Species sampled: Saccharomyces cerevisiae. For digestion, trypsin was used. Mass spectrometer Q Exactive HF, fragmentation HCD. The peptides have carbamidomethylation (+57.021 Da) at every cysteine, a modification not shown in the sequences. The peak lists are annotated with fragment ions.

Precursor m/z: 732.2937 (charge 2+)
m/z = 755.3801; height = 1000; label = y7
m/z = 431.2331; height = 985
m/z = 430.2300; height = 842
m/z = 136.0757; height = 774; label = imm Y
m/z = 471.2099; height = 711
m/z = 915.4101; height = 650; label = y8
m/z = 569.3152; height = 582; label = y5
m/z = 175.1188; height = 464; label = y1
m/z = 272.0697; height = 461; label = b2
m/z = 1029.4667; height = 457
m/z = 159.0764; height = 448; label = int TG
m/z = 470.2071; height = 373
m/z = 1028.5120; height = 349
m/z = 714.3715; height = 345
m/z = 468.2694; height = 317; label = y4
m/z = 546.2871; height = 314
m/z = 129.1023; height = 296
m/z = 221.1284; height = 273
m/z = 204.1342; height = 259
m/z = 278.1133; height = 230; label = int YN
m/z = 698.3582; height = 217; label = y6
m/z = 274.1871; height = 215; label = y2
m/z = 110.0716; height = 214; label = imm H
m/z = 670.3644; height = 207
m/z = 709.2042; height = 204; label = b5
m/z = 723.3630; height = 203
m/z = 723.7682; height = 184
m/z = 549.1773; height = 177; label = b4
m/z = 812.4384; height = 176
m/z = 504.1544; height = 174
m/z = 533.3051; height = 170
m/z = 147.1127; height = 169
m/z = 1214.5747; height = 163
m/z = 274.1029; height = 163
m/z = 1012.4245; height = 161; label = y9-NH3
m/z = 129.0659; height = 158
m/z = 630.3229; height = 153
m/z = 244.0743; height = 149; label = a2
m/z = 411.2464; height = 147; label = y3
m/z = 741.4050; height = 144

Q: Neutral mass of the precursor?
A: Subtract 1.00728 from the m/z and multiply the result by 2: 1462.573 Da.

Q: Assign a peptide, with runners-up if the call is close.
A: [-17.0265]-QCYNCGETGHVR
Estimated probability: 99%
Also possible: -

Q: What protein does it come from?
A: Zinc finger protein GIS2 (GIS2, P53849), residues 48 to 59.

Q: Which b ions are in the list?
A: b2, b4 and b5.

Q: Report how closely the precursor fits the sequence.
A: Calc. m/z 732.2932, error +0.7 ppm.